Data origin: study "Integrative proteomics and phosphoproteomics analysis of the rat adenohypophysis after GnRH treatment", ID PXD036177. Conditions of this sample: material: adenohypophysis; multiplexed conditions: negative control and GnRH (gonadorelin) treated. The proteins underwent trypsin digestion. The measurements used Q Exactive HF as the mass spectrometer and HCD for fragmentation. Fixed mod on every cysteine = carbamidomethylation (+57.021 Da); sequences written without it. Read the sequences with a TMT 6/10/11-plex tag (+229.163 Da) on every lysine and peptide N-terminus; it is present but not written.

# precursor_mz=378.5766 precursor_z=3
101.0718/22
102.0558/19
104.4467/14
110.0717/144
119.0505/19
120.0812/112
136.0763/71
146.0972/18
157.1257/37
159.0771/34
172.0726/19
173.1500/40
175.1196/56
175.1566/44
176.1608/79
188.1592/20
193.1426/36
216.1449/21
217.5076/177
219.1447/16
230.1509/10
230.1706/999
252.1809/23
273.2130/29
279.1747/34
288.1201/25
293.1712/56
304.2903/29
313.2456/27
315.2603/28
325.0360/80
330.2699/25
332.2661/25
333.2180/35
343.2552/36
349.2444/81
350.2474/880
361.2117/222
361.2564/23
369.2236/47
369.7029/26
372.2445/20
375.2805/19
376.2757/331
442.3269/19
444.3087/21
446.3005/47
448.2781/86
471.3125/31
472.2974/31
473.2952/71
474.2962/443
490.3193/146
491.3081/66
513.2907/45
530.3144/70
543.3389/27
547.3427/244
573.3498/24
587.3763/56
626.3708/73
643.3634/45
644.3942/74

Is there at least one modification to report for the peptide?
No, none to report.

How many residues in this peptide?
Length: 7 residues.

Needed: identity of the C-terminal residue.
Lysine, K.

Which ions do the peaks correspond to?
376.2757: y1, 587.3763: y4, 343.2552: b1, 490.3193: b2, 547.3427: b3, 644.3942: b4, 473.2952: y3-NH3, 315.2603: a1, 120.0812: imm. F, 230.1706: whole tag

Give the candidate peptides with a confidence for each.
LFGPGGK [fairly confident]

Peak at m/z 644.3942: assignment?
The peak at m/z 644.3942 is the ion b4, which here means the first 4 residues (LFGP), charge 1+.

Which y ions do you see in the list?
y1 and y4.

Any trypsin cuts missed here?
Zero.

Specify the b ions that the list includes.
b1, b2, b3 and b4.